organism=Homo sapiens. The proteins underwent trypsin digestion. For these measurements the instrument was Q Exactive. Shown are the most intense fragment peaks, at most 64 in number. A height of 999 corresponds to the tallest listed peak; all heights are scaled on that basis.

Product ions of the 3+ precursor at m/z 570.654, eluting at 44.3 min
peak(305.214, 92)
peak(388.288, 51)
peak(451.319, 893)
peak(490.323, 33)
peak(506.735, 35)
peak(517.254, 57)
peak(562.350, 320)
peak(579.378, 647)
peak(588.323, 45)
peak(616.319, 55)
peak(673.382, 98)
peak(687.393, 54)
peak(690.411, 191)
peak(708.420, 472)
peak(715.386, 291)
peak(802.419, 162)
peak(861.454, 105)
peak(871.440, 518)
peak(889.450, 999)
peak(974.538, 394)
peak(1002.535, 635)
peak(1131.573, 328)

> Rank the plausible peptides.
SSWRVVSSIEQK[TMTpro] [0.99]

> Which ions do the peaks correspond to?
y1 (451.319); y2 (579.378); y3 (708.420); b4 (517.254); b5 (616.319); b6 (715.386); b7 (802.419); b8 (889.450); b9 (1002.535); b10 (1131.573); y2-NH3 (562.350); y3-H2O (690.411); b8-H2O (871.440); a5 (588.323); a6 (687.393); a8 (861.454); a9 (974.538); tag ion (305.214)

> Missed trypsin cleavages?
Missed cleavage count: 1; located after R4.

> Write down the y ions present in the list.
y1, y2 and y3.

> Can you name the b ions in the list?
b4, b5, b6, b7, b8, b9 and b10.

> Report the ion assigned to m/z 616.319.
The ion b5 gives the peak at m/z 616.319; it corresponds to the first 5 residues (SSWRV), charge 1+.